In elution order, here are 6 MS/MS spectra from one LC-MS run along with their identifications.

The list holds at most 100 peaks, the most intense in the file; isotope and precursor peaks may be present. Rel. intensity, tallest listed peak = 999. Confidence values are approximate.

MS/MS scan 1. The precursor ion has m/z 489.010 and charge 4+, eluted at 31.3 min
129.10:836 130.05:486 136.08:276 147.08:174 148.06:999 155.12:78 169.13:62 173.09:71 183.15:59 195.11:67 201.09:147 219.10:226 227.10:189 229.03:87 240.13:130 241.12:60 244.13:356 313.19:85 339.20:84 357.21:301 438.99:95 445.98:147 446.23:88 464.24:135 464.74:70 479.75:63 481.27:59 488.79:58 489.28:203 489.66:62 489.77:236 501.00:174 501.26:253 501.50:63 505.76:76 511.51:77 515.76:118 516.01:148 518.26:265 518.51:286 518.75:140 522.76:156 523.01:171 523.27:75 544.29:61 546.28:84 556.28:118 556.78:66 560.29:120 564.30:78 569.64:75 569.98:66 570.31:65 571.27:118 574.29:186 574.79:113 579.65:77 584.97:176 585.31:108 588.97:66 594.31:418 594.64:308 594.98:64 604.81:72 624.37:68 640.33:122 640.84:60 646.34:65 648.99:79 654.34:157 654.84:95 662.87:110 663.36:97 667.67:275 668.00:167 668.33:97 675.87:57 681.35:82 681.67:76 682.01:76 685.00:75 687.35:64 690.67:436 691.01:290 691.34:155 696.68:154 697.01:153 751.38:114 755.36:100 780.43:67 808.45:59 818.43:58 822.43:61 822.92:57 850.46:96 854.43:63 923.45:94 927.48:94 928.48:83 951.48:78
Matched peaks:
m/z 148.06: y1+ +E
m/z 219.10: y2+ +A
m/z 646.34: y6+
m/z 357.21: b3+ +KEV
m/z 927.48: b8+
m/z 464.24: b8++
m/z 556.28: b10++ +PS
m/z 604.81: b11++ +P
m/z 654.34: b12++ +V
m/z 818.43: b15++ +KAE
m/z 130.05: y1-H2O+
m/z 201.09: y2-H2O+
m/z 240.13: b2-H2O+
m/z 241.12: b2-NH3+
m/z 339.20: b3-H2O+
m/z 780.43: b7-H2O+
m/z 313.19: internal PSK
m/z 571.27: internal PSKEE
m/z 624.37: internal PVKAEV
m/z 464.74: b8++ isotope
m/z 556.78: b10++ isotope
m/z 654.84: b12++ isotope
m/z 928.48: b8+ isotope
Peptide candidates:
  KEVPSKEEPSPVKAEVAE	fairly confident

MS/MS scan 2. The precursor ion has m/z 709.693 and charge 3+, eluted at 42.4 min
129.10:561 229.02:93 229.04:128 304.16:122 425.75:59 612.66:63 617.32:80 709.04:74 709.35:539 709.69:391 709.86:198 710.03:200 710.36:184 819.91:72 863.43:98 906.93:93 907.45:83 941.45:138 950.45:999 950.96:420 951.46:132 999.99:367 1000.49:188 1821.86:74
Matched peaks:
m/z 304.16: y2+ +RE
m/z 819.91: y14++
m/z 863.43: y15++ +S
m/z 906.93: y16++ +S
m/z 950.45: y17++ +S
m/z 999.99: y18++ +V
m/z 941.45: y17-H2O++
m/z 709.69: p+++
m/z 710.03: p+++ isotope
m/z 950.96: y17++ isotope
m/z 951.46: y17++ 2nd isotope
m/z 1000.49: y18++ isotope
Peptide candidates:
  KVSSSTGEIFTTSNRIDRE	fairly confident

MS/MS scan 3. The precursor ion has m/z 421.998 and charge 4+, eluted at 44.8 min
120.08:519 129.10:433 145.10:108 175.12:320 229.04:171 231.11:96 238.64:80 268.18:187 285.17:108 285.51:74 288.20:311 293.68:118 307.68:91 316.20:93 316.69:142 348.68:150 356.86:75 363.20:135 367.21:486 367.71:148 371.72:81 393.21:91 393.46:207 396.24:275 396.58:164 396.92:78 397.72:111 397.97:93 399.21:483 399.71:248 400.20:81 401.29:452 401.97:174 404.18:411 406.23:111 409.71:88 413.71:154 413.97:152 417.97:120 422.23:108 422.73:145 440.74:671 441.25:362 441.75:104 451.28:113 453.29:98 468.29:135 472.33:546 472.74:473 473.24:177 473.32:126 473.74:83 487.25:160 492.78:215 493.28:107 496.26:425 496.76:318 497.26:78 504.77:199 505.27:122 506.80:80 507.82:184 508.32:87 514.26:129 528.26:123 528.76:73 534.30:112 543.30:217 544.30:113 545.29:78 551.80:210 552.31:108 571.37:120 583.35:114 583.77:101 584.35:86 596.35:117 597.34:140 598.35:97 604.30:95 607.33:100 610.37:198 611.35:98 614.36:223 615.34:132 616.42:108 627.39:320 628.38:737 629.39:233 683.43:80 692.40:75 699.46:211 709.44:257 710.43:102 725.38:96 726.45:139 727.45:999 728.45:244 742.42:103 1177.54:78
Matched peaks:
m/z 175.12: y1+ +R
m/z 288.20: y2+ +L
m/z 401.29: y3+ +L
m/z 472.33: y4+ +A
m/z 726.45: b6+
m/z 492.78: b8++ +EE
m/z 543.30: b9++ +T
m/z 607.33: b10++ +Q
m/z 583.35: y5-NH3+
m/z 683.43: y6-H2O+
m/z 596.35: b5-NH3+
m/z 709.44: b6-NH3+
m/z 534.30: b9-H2O++
m/z 493.28: b8++ isotope
m/z 584.35: y5-NH3+ isotope
Peptide candidates:
  KVQTRLEETQALLR	confident

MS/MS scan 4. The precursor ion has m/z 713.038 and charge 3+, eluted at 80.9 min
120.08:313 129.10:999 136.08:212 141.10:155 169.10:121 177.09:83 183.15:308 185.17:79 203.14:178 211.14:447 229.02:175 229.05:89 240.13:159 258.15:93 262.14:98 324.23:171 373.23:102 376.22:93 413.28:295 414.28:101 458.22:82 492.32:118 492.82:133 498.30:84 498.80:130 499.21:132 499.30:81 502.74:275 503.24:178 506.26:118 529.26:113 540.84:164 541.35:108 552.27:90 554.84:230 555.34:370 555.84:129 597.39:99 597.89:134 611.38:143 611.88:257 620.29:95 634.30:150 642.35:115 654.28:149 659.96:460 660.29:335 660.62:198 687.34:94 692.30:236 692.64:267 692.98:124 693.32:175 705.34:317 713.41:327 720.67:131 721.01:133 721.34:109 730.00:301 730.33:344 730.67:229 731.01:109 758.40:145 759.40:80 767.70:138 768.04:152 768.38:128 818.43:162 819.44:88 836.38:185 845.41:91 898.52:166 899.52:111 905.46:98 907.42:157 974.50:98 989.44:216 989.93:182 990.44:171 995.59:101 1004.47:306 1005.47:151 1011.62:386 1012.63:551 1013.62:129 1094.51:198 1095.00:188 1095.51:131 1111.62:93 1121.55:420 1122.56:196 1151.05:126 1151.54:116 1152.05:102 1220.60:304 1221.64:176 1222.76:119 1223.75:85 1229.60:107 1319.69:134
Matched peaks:
m/z 177.09: y2+ +TG
m/z 376.22: y4+ +KA
m/z 634.30: y6+ +EE
m/z 705.34: y7+ +A
m/z 818.43: y8+ +L
m/z 258.15: b2+ +KE
m/z 758.40: b8+
m/z 905.46: b9+ +F
m/z 1121.55: b11+ +SE
m/z 1220.60: b12+ +V
m/z 1319.69: b13+ +V
m/z 687.34: y7-H2O+
m/z 240.13: b2-H2O+
m/z 974.50: b10-H2O+
m/z 552.27: b11-H2O++
m/z 458.22: internal AEEK
m/z 120.08: imm(F)
m/z 759.40: b8+ isotope
m/z 1122.56: b11+ isotope
Peptide candidates:
  KETLGTGAFSEVVLAEEKATG	confident

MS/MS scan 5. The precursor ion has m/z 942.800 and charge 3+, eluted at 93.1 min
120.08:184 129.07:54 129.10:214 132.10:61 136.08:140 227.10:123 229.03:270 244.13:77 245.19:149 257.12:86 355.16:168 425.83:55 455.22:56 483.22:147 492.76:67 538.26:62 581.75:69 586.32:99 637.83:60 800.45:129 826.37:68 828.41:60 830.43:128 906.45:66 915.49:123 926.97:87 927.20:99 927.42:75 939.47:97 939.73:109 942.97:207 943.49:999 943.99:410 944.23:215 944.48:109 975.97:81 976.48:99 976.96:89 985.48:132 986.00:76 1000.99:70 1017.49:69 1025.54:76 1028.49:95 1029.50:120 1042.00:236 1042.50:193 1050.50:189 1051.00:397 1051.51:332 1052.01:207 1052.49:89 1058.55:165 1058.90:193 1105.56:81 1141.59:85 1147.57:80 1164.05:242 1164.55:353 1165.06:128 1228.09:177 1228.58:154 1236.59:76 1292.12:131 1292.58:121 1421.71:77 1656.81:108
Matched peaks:
m/z 132.10: y1+ +L
m/z 245.19: y2+ +L
m/z 1228.09: y21++
m/z 586.32: b5+
m/z 800.45: b7+ +TI
m/z 637.83: b11++
m/z 1421.71: b12+ +F
m/z 828.41: b14++ +PH
m/z 1050.50: b18++
m/z 355.16: b3-NH3+
m/z 455.22: b4-H2O+
m/z 975.97: b17-H2O++
m/z 1042.00: b18-NH3++
m/z 483.22: internal PEQQ
m/z 120.08: imm(F)
m/z 976.48: b17-H2O++ isotope
m/z 1042.50: b18-NH3++ isotope
m/z 1051.00: b18++ isotope
m/z 1051.51: b18++ 2nd isotope
m/z 1052.01: b18++ 3rd isotope
Peptide candidates:
  KENTITINC[+57.0215]VTFPHPDTMPEQQLL	fairly confident

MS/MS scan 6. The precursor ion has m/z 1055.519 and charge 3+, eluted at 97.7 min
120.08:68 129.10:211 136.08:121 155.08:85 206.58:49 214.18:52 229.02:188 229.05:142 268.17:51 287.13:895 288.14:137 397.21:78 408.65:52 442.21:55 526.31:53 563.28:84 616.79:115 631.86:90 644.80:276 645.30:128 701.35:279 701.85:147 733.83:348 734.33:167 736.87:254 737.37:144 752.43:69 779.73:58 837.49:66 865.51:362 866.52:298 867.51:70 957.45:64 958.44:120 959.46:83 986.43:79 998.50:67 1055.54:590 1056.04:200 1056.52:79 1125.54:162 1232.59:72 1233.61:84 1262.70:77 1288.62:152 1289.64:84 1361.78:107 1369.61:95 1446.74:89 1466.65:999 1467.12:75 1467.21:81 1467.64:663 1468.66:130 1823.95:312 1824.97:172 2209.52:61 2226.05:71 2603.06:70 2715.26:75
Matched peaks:
m/z 957.45: y9+
m/z 1369.61: y13+
m/z 1466.65: y14+ +P
m/z 733.83: y14++
m/z 1233.61: y23++
m/z 1125.54: b11+
m/z 563.28: b11++
m/z 1288.62: b12+ +Y
m/z 644.80: b12++
m/z 701.35: b13++ +L
m/z 736.87: b14++ +A
m/z 155.08: internal GP
m/z 120.08: imm(F)
m/z 136.08: imm(Y)
m/z 645.30: b12++ isotope
m/z 701.85: b13++ isotope
m/z 734.33: y14++ isotope
m/z 737.37: b14++ isotope
m/z 1467.64: y14+ isotope
Peptide candidates:
  KSPEEGAETPVYLALLPPDAEGPHGQFVSE	fairly confident

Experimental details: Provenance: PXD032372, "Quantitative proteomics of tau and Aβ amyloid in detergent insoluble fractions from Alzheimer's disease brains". The sample was obtained from Homo sapiens. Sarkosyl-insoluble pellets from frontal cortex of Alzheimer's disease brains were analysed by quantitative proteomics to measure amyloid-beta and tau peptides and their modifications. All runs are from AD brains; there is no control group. Sample details: material: frontal cortex; clinical group: Alzheimer's disease. Digestion was done with Lys-N. Peptides were fragmented with HCD and the spectra were recorded on Orbitrap Eclipse.